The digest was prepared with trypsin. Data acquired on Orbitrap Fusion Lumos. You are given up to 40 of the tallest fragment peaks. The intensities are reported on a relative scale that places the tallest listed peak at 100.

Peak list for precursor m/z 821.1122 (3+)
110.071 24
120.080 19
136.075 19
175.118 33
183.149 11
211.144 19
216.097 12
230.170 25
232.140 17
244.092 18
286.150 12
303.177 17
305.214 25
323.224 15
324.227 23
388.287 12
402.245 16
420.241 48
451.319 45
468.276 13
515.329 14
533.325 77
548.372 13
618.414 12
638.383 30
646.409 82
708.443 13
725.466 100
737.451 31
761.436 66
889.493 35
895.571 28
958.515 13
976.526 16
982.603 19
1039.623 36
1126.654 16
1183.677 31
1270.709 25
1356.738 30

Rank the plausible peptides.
{"[+304.2071]-DLIDQSQSSGSGSGLPLLVQR": 0.99}

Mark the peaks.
{"y1": 175.118, "y2": 303.177, "y3": 402.245, "y4": 515.329, "y6": 725.466, "y8": 895.571, "y9": 982.603, "y10": 1039.623, "y11": 1126.654, "y12": 1183.677, "y13": 1270.709, "b1": 420.241, "b2": 533.325, "b3": 646.409, "b4": 761.436, "b5": 889.493, "b6": 976.526, "y2-NH3": 286.150, "y6-NH3": 708.443, "b6-H2O": 958.515, "a3": 618.414, "int. LP-CO": 183.149, "int. LP": 211.144, "int. QS": 216.097, "int. DQ": 244.092, "int. LPL": 324.227, "intact tag": 305.214}

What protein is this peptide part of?
Bone morphogenetic protein receptor type-1A (Bmpr1a, P36895), residues 208 to 228.

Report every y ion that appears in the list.
y1, y2, y3, y4, y6, y8, y9, y10, y11, y12 and y13.

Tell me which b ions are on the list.
b1, b2, b3, b4, b5 and b6.